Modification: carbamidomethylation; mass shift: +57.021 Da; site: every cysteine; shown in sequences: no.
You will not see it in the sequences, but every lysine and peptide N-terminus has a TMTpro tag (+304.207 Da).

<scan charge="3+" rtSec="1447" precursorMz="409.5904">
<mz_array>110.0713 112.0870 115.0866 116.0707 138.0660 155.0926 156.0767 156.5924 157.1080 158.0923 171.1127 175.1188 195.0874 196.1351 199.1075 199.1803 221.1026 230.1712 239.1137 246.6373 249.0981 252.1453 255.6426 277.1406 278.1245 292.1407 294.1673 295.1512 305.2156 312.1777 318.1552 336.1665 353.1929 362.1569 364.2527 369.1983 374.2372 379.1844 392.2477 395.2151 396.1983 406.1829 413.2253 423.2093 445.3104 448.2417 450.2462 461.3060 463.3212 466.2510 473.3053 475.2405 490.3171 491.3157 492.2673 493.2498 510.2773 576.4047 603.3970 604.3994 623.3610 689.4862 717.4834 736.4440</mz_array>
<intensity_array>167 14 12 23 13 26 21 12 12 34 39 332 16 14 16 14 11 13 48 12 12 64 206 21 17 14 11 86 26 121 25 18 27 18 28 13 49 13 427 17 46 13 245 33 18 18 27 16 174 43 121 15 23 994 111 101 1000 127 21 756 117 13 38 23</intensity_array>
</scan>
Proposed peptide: SVLLPTHR, 99%
Modified residues: only the fixed ones | Calculated monoisotopic mass: 1225.7467 Da | Error: +2.1 ppm | Intensity explained: 90% | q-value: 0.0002 | Protein match: RNA demethylase ALKBH5 (ALKBH5, Q6P6C2) | Position in protein: 350-357 | Precursor neutral mass: 1225.749 Da | Order not fixed by the main ion series: none
Interpreted peaks: 175.1188 = y1 +R, 312.1777 = y2 +H, 156.5924 = y2++, 413.2253 = y3 +T, 510.2773 = y4 +P, 255.6426 = y4++, 623.3610 = y5 +L, 736.4440 = y6 +L, 392.2477 = b1 +S, 491.3157 = b2 +V, 604.3994 = b3 +L, 717.4834 = b4 +L, 157.1080 = y1-H2O, 158.0923 = y1-NH3, 294.1673 = y2-H2O, 295.1512 = y2-NH3, 395.2151 = y3-H2O, 396.1983 = y3-NH3, 492.2673 = y4-H2O, 493.2498 = y4-NH3, 246.6373 = y4-H2O++, 473.3053 = b2-H2O, 364.2527 = a1, 463.3212 = a2, 576.4047 = a3, 689.4862 = a4, 171.1127 = internal PT-CO, 199.1075 = internal PT, 221.1026 = internal TH-H2O, 239.1137 = internal TH, 318.1552 = internal PTH-H2O, 336.1665 = internal PTH, 110.0713 = immonium H, 112.0870 = immonium R-NH3, 305.2156 = intact tag

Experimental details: The sample was obtained from Homo sapiens. Sample conditions: material: cells. Digestion enzyme: trypsin. Fragmentation technique: HCD.